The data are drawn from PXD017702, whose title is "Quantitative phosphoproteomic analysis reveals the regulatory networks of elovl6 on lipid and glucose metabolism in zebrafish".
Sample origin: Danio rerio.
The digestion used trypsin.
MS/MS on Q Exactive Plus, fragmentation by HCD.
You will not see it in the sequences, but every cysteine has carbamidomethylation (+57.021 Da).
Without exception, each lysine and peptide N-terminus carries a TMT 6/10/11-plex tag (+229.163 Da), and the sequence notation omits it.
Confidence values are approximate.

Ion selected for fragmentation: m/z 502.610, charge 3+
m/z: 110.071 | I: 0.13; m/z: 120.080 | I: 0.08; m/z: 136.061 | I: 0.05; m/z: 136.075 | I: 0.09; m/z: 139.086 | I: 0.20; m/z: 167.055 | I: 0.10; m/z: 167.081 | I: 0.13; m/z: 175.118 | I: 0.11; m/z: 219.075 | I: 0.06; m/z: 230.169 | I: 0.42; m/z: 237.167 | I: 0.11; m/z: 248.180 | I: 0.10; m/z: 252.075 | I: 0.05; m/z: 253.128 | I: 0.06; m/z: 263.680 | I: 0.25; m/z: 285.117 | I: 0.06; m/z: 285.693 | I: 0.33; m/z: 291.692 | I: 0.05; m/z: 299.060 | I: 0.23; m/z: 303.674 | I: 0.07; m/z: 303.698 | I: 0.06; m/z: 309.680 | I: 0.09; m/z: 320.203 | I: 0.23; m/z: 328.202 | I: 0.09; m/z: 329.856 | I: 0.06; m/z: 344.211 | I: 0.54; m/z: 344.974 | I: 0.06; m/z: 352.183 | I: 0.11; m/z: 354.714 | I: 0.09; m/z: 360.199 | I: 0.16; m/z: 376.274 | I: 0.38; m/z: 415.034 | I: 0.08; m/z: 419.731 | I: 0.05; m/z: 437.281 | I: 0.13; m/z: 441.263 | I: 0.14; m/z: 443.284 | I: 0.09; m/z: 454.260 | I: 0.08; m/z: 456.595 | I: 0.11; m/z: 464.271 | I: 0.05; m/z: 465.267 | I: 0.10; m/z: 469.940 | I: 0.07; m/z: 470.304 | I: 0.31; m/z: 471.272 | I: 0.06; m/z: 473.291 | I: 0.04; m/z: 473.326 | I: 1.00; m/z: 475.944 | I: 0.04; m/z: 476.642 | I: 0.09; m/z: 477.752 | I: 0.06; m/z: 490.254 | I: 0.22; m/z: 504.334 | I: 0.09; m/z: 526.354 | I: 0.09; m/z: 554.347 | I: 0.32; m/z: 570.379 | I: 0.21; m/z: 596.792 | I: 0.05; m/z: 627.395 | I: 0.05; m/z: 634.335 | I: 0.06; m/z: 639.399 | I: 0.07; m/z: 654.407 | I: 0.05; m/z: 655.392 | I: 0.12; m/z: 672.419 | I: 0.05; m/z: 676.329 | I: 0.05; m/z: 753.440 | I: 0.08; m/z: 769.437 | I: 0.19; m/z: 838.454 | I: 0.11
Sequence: NPITNS(ph)PPK [0.99]
Modified residues: phosphorylation on S6
Chemical formula: C58[13C]8H111N14[15N]2O21P
Calculated mass: 1504.8056 Da
Intensity explained: 49%
From protein: Protein lin-52 homolog (lin52, A0AUQ6)
Neutral mass: 1504.808 Da
Order not shown by the fragments: none
Interpreted peaks: 230.169 whole tag; 237.167 y2++; 285.693 y3++; 320.203 y4-H3PO4++; 344.211 b1; 376.274 y1; 441.263 b2; 473.326 y2; 526.354 a3; 554.347 b3; 570.379 y3; 627.395 a4; 639.399 y4-H3PO4; 655.392 b4; 753.440 y5-H3PO4; 769.437 b5; 838.454 b6-H3PO4